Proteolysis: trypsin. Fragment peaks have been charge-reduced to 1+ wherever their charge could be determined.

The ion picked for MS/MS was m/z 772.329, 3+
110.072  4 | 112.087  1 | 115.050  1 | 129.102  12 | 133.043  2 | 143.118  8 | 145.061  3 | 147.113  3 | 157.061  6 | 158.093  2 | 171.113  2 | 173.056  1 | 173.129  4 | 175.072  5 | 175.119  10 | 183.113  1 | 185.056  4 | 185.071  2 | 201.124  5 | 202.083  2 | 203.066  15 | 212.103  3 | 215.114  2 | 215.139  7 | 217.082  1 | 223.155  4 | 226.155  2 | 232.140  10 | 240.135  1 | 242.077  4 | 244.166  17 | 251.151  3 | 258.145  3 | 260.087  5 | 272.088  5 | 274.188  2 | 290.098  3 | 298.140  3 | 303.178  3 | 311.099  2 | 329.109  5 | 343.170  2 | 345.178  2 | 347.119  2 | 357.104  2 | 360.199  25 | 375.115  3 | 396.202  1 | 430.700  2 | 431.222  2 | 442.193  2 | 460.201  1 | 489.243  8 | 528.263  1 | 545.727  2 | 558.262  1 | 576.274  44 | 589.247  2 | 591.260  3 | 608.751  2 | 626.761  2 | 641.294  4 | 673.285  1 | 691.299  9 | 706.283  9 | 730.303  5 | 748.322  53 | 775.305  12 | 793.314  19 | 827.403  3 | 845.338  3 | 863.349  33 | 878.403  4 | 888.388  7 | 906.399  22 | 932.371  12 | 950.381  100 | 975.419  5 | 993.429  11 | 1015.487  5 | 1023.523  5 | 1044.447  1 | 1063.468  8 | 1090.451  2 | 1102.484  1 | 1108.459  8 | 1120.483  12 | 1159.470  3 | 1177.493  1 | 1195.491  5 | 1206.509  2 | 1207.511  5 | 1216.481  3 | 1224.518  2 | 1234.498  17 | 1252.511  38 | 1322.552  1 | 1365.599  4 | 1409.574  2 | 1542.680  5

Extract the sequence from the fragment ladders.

Neutral mass 2313.965 Da (precursor m/z 772.329, 3+).

y series, read from the C-terminus, beginning at water plus a proton (19.018):
y1 175.119: +156.101 = R
y2 232.140: +57.021 = G
y3 303.178: +71.038 = A
y4 360.199: +57.021 = G
y5 489.243: +129.044 = E
y6 576.274: +87.031 = S
y7 691.299: +115.025 = D
y8 748.322: +57.023 = G
y9 863.349: +115.027 = D
y10 950.381: +87.032 = S
y11 1063.468: +113.087 = L/I
y12 1120.483: +57.015 = G
y13 1207.511: +87.028 = S
y14 1322.552: +115.041 = D
y15 1409.574: +87.022 = S
Subtract the last y ion from the whole peptide (MH+): 905.40 = a gap, not read here

b series (read from the N-terminus; start 1.007, a proton):
b? 431.222: +430.215 = a gap, not read here
b? 591.260: +160.038 = C(+57.02)
b? 706.283: +115.023 = D
b? 793.314: +87.031 = S
b? 906.399: +113.085 = L/I
b? 993.429: +87.030 = S
b? 1108.459: +115.030 = D
b? 1195.491: +87.032 = S
b? 1252.511: +57.020 = G
b? 1365.599: +113.088 = L/I

Together the steps give [430.215]C[Carbamidomethyl]DSLSDSGLSDGDSEGAGR, with each open stretch written as its mass. L stands for leucine or isoleucine, which have the same mass.

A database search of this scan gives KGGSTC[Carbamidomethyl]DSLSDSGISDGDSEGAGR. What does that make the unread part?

KGGST accounts for the 430.215 gap (calc. 430.218).
Its calculated mass is 2313.962 Da, and the precursor gives 2313.965.

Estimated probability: 99%
Ion assignments: 175.119 -> y(1), 232.140 -> y(2), 303.178 -> y(3), 360.199 -> y(4), 489.243 -> y(5), 576.274 -> y(6), 691.299 -> y(7), 748.322 -> y(8), 863.349 -> y(9), 950.381 -> y(10), 1063.468 -> y(11), 1120.483 -> y(12), 1207.511 -> y(13), 1322.552 -> y(14), 1409.574 -> y(15), 431.222 -> b(5), 591.260 -> b(6), 706.283 -> b(7), 793.314 -> b(8), 906.399 -> b(9), 993.429 -> b(10), 1108.459 -> b(11), 1195.491 -> b(12), 1252.511 -> b(13), 626.761 -> b(13) 2+, 1365.599 -> b(14), 158.093 -> y(1)-NH3, 215.114 -> y(2)-NH3, 343.170 -> y(4)-NH3, 558.262 -> y(6)-H2O, 673.285 -> y(7)-H2O, 845.338 -> y(9)-H2O, 932.371 -> y(10)-H2O, 1102.484 -> y(12)-H2O, 775.305 -> b(8)-H2O, 888.388 -> b(9)-H2O, 975.419 -> b(10)-H2O, 1090.451 -> b(11)-H2O, 545.727 -> b(11)-H2O 2+, 589.247 -> b(12)-H2O 2+, 1234.498 -> b(13)-H2O, 878.403 -> a(9), 1224.518 -> a(13), 115.050 -> internal-GG, 143.118 -> internal-GI-CO, 145.061 -> internal-GS, 171.113 -> internal-GI, 173.056 -> internal-DG, 173.129 -> internal-SL-CO, 175.072 -> internal-DS-CO, 183.113 -> internal-SL-H2O, 185.056 -> internal-DS-H2O, 201.124 -> internal-SL, 202.083 -> internal-GGS, 203.066 -> internal-DS, 217.082 -> internal-SE, 240.135 -> internal-SGI-H2O, 242.077 -> internal-DSG-H2O, 258.145 -> internal-SGI, 260.087 -> internal-DSG, 272.088 -> internal-SDS-H2O, 290.098 -> internal-SDS, 345.178 -> internal-SGIS, 347.119 -> internal-SDSG, 375.115 -> internal-SDGD, 112.087 -> imm(R-NH3), 133.043 -> imm(C(cam))